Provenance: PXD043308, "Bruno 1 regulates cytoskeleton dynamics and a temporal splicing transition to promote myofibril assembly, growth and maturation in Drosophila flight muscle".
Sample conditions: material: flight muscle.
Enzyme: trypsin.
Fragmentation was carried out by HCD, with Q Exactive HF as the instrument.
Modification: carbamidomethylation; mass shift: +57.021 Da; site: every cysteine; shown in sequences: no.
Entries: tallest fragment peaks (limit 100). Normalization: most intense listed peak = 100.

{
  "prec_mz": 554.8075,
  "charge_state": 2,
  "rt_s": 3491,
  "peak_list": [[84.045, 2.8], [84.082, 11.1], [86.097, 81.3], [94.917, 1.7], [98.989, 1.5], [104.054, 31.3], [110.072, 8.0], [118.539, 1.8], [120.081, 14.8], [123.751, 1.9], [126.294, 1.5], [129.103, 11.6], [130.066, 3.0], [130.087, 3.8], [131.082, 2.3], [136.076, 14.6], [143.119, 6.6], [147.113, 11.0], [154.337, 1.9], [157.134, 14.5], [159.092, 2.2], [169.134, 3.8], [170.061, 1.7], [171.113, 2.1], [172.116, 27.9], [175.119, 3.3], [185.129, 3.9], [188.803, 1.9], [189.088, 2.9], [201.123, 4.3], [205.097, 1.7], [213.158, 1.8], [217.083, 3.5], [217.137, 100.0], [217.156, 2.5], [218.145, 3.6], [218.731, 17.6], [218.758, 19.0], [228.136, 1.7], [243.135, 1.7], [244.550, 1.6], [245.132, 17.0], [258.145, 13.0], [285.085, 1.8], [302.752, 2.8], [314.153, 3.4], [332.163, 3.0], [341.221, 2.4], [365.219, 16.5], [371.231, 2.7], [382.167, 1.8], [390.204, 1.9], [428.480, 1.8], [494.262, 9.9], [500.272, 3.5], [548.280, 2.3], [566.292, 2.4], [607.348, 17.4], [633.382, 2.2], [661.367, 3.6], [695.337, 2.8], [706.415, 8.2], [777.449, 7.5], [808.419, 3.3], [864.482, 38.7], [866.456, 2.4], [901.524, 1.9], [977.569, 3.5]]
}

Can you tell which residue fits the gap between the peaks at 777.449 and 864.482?
Between the peaks lies a gap of 87.033, matching serine (S), for which the residue mass is 87.032.

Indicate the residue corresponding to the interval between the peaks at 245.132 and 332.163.
Observed difference: 87.031. Matching residue: serine (S). Residue mass: 87.032.

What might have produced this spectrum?
1. MLSAVIEFAK, probability 0.99

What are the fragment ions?
147.113 = y1, 365.219 = y3, 494.262 = y4, 607.348 = y5, 706.415 = y6, 777.449 = y7, 864.482 = y8, 977.569 = y9, 245.132 = b2, 332.163 = b3, 129.103 = y1-H2O, 130.087 = y1-NH3, 201.123 = y2-NH3, 314.153 = b3-H2O, 217.137 = a2, 143.119 = internal AV-CO, 171.113 = internal AV, 213.158 = internal VI, 243.135 = internal IE, 258.145 = internal SAV, 371.231 = internal LSAV, 390.204 = internal IEF, 84.045 = immonium E-H2O, 84.082 = immonium K-NH3, 86.097 = immonium L/I, 104.054 = immonium M, 120.081 = immonium F

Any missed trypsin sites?
None were missed.